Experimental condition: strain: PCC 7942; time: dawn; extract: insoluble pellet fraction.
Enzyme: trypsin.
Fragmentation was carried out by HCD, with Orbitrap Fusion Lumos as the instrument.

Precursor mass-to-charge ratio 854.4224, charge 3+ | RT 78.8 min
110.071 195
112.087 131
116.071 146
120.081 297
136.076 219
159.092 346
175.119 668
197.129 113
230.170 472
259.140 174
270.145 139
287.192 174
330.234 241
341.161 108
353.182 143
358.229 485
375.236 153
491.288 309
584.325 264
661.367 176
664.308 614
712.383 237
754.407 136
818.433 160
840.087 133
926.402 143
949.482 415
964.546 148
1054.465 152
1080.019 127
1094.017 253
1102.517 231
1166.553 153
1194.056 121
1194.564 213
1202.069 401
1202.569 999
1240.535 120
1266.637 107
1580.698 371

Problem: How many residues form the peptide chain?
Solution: It has 19 residues.

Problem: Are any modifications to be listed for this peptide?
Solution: Yes, it bears a TMT 6/10/11-plex tag on the N-terminus and carbamidomethylation on C15.

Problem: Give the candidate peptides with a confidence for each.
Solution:
1. [+229.1629]-GAPEQLRPGWWQFDC[+57.0215]EVTR - firm, 99%

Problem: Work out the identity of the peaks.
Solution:
112.087 R-NH3 immonium
120.081 F immonium
159.092 W immonium
175.119 y1
230.170 whole tag
259.140 y2-NH3
287.192 b1
330.234 a2
341.161 internal PGW
358.229 b2
375.236 y3
491.288 b7++
584.325 b4
661.367 b10++
664.308 y5
712.383 b5
754.407 b11++
818.433 b12++
926.402 y7
949.482 b14++
964.546 b7-NH3
1054.465 y8
1094.017 b16++
1102.517 y17++
1240.535 y9
1580.698 y12